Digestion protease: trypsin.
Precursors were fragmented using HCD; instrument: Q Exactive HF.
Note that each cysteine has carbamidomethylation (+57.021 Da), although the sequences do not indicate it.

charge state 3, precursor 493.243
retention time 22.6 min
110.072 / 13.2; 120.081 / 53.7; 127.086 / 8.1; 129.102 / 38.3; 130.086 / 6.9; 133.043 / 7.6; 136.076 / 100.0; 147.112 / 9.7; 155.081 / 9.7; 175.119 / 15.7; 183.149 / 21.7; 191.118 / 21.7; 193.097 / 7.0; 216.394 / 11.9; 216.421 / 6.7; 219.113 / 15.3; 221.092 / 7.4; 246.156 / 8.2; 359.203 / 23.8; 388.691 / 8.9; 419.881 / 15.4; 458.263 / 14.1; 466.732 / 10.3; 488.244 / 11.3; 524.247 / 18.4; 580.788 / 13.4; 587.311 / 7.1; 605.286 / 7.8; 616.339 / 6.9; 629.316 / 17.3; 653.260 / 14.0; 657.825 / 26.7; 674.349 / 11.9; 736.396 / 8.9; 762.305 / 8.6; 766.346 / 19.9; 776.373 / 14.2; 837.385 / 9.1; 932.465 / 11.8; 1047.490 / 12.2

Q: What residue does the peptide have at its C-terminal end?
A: Residue: arginine (R).

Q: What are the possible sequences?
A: YGPIDGVCKEPSR, probability 0.99

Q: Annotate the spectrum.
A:
mz,ion
127.086,int(GP-CO)
133.043,imm. C(cam)
136.076,imm. Y
155.081,int(GP)
175.119,y1
193.097,a2
221.092,b2
359.203,y3
388.691,y6 2+
419.881,y11 3+
466.732,y8 2+
488.244,y4
524.247,y9 2+
580.788,y10 2+
616.339,y5
629.316,y11 2+
657.825,y12 2+
776.373,y6
932.465,y8
1047.490,y9